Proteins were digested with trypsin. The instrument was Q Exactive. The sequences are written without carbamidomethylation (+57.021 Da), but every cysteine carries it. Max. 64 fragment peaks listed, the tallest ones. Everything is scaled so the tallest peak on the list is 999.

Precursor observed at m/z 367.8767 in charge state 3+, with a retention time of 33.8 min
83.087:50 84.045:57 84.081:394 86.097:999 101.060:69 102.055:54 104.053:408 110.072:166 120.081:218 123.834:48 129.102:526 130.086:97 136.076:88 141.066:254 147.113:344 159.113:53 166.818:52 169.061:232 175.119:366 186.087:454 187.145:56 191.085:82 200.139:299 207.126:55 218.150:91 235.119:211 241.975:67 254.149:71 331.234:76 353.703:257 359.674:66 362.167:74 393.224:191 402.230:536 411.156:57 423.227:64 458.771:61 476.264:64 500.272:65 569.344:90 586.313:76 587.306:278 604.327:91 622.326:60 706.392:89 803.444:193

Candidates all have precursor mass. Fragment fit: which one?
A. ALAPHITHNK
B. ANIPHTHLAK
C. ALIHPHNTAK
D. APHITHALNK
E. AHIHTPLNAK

Select B (ANIPHTHLAK). A count of matched b and y ions gives 1 for A, 8 for B, 2 for C, 1 for D and 2 for E.

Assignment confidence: confident
Assignments: 84.081 Imm-K-NH3, 86.097 Imm-L/I, 110.072 Imm-H, 129.102 y1-H2O, 130.086 y1-NH3, 147.113 y1, 169.061 b2-NH3, 186.087 b2, 200.139 y2-H2O, 207.126 int PH-CO, 218.150 y2, 235.119 int PH, 331.234 y3, 353.703 y6^2+, 393.224 y7-H2O^2+, 402.230 y7^2+, 458.771 y8^2+, 569.344 y5, 586.313 int PHTHL